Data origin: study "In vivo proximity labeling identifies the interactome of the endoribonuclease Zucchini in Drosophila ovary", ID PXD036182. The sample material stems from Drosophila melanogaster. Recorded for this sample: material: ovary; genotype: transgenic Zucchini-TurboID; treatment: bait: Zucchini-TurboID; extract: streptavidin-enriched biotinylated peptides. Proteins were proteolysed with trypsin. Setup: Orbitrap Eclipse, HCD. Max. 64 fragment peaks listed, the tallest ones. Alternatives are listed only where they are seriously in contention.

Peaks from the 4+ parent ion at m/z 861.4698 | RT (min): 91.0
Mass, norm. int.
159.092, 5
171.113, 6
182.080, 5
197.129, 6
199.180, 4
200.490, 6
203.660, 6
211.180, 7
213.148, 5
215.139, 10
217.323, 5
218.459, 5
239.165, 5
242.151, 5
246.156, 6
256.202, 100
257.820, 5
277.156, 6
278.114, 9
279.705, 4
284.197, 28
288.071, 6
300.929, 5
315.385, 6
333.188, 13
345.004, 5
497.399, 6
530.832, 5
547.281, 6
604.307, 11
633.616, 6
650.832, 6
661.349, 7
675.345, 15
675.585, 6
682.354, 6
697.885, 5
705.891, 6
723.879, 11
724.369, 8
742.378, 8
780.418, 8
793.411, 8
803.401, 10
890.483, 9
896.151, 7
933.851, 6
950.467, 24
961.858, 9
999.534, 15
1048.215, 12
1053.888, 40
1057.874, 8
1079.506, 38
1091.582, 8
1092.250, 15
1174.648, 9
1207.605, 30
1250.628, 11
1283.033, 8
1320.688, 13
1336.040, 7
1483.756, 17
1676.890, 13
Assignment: (cam)-LLYNNVSNFARLAITLVYLKEFQGAVDSAR (very weak)
Neutral mass: 3441.850 Da
Fragment ions:
* 171.113 = b1
* 197.129 = int(IT-H2O)
* 215.139 = int(IT)
* 246.156 = y2
* 256.202 = a2
* 277.156 = int(LY)
* 278.114 = int(YN)
* 284.197 = b2
* 333.188 = y3
* 547.281 = y5
* 604.307 = y11^2
* 675.345 = b5
* 742.378 = y13^2
* 803.401 = y8
* 890.483 = y24^3
* 950.467 = y9
* 999.534 = y27^3
* 1053.888 = y28^3
* 1079.506 = y10
* 1091.582 = y29^3
* 1207.605 = y11
* 1320.688 = y12
* 1483.756 = y13